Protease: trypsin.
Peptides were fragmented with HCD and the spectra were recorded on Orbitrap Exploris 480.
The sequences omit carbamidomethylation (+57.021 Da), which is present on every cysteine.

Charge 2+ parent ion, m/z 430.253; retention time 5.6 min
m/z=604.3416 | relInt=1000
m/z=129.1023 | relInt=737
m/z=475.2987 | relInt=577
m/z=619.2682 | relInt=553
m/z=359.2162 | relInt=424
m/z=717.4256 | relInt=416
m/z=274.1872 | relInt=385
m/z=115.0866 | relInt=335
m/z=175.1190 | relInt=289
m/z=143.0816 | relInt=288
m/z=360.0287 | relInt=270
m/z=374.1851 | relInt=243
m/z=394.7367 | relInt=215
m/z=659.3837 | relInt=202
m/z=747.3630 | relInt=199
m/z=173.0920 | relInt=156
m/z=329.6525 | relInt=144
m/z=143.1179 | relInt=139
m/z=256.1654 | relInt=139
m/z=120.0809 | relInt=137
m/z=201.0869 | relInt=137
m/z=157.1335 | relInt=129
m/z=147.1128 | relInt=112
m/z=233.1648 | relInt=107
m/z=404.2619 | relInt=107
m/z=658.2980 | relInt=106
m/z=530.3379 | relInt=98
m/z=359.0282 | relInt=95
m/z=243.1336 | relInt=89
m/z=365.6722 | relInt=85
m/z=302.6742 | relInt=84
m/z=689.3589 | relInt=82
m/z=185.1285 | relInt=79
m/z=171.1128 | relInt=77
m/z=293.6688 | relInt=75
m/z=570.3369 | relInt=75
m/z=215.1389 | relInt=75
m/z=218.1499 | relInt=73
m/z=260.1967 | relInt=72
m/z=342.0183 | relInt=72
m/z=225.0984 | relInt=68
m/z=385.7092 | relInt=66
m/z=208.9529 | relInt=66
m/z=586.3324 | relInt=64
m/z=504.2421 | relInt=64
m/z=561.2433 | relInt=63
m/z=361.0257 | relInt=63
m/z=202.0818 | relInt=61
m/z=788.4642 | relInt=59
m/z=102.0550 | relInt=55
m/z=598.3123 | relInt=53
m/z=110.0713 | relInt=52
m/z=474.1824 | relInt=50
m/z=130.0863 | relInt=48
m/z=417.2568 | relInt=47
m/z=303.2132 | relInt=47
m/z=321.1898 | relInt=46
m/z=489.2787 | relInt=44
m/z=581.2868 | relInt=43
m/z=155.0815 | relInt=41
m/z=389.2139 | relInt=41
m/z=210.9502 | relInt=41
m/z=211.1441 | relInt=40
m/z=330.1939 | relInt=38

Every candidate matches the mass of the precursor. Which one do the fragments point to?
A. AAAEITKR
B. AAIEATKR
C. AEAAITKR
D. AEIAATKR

Candidate B: AAIEATKR.

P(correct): 99%
Peak labels: imm E at 102.0550; a2 at 115.0866; b2 at 143.0816; internal AT-H2O at 155.0815; internal AI-CO at 157.1335; internal AT at 173.0920; y1 at 175.1190; internal AI at 185.1285; internal EA at 201.0869; internal IE-CO at 215.1389; internal IE at 243.1336; b3 at 256.1654; y5-H2O++ at 293.6688; y5++ at 302.6742; y2 at 303.2132; y6++ at 359.2162; y7++ at 394.7367; y3 at 404.2619; y4 at 475.2987; y5-H2O at 586.3324; y5 at 604.3416; y6 at 717.4256; y7 at 788.4642
Likely also present: IKDDDVR, charge 2, m/z 430.73; its peaks: y2 at 274.1872; y3 at 389.2139; y4 at 504.2421; y5 at 619.2682; y6 at 747.3630